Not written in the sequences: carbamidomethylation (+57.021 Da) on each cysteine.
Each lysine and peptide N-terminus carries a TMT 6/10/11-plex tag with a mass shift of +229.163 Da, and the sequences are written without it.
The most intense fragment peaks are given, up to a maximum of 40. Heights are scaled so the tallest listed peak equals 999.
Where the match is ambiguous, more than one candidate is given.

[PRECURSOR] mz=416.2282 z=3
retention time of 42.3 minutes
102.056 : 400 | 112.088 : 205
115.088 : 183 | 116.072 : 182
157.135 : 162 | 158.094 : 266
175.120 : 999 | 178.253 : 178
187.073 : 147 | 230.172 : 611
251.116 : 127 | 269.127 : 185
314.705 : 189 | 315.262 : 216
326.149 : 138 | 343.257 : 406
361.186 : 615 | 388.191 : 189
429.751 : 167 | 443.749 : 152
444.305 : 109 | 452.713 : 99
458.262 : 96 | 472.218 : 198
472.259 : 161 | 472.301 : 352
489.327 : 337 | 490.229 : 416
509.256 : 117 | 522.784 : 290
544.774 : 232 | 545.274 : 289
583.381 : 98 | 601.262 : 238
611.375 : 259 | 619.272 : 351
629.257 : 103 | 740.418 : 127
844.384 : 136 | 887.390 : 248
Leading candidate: IEREEGER (confident, 99%)
Precursor error: +8.9 ppm | Matched intensity: 70% | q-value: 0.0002 | Order not fixed by the main ion series: none
Fragment matches: 175.120 y1, 361.186 y3, 230.172 cleaved tag, 490.229 y4, 343.257 b1, 102.056 E immonium, 472.301 b2, 619.272 y5, 158.094 y1-NH3, 611.375 b3-NH3, 887.390 y7-NH3, 601.262 y5-H2O, 315.262 a1, 112.088 R-NH3 immonium, 472.218 y4-H2O, 314.705 b3^2, 388.191 y6^2, 472.259 b6^2, 443.749 b5^2, 187.073 int(EG), 740.418 b4-NH3, 444.305 a2, 452.713 y7^2

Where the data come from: Sample from Desulfitobacterium hafniense DCB-2. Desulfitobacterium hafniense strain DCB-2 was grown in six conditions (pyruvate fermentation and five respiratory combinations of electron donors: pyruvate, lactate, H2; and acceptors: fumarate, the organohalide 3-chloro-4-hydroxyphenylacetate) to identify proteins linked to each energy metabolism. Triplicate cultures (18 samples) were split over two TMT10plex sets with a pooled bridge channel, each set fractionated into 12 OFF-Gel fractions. Conditions of this sample: strain: DCB-2; material: cells; extract: OFF-Gel peptide fraction; fraction: 02. The protease here was trypsin. Setup: Orbitrap Fusion Lumos, HCD.